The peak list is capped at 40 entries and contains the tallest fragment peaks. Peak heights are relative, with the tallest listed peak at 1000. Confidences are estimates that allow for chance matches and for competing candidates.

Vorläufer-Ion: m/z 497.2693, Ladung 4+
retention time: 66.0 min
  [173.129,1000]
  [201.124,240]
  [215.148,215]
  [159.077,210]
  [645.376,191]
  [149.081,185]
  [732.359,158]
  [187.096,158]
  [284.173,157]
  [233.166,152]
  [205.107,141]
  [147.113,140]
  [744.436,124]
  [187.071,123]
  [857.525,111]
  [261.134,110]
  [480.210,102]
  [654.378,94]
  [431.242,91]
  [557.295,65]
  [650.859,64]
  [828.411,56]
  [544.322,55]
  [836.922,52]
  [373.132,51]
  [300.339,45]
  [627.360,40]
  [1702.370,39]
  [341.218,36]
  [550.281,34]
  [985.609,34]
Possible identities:
  SLLNEEADEKLVTLFHK (99%)
Modifications: none
Theoretical neutral mass: 1985.0470 Da
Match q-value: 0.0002
Protein match: DNA mismatch repair protein (PF3D7_0505500, Q8I447)
Organism: Plasmodium falciparum
Precursor neutral mass: 1985.048 Da
Identified fragments: 147.113 = y1, 284.173 = y2, 431.242 = y3, 544.322 = y4, 645.376 = y5, 744.436 = y6, 857.525 = y7, 985.609 = y8, 650.859 = y11++, 836.922 = y14++, 201.124 = b2, 557.295 = b5, 627.360 = y5-H2O, 828.411 = y14-NH3++, 173.129 = a2, 159.077 = int. AD-CO, 187.071 = int. AD, 341.218 = int. LLN

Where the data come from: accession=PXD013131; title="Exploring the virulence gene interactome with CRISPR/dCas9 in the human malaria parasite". Species: Plasmodium falciparum 3D7. The sample: strain: 3D7. Cleaved with trypsin. Instrument: Q Exactive HF-X; fragmentation: HCD.